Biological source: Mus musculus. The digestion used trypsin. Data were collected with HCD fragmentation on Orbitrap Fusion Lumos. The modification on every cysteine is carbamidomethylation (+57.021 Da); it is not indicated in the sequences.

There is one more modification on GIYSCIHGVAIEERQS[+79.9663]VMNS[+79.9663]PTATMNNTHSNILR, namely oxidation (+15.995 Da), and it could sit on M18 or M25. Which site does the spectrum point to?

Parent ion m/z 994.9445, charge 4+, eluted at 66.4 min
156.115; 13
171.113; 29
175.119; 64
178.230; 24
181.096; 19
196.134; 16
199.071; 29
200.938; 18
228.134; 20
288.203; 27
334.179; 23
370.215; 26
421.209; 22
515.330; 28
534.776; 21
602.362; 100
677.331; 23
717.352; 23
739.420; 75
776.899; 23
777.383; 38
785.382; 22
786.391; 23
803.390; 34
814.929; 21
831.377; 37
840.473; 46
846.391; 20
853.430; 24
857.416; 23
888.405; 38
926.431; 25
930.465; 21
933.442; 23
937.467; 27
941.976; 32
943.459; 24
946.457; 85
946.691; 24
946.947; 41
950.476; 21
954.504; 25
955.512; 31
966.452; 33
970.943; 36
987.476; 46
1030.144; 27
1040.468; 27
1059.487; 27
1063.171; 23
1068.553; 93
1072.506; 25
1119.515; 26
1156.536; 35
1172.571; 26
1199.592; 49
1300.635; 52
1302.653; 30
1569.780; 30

A modification at M18 accounts for y14²⁺ at 785.382, y10 at 1199.592 and y14 at 1569.780, whereas one at M25 does not. site: M18 | peptide: GIYSCIHGVAIEERQS[+79.9663]VM[+15.9949]NS[+79.9663]PTATMNNTHSNILR.

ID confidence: very likely
Fragment assignments: 171.113 [b2] | 175.119 [y1] | 228.134 [internal NI] | 288.203 [y2] | 334.179 [b3] | 370.215 [y6²⁺] | 421.209 [b4] | 515.330 [y4] | 534.776 [y9²⁺] | 602.362 [y5] | 677.331 [y12-H2O²⁺] | 739.420 [y6] | 785.382 [y14²⁺] | 803.390 [a7] | 831.377 [b7] | 840.473 [y7] | 857.416 [b15²⁺] | 888.405 [b8] | 954.504 [y8] | 987.476 [b9] | 1068.553 [y9] | 1199.592 [y10] | 1300.635 [b12] | 1569.780 [y14]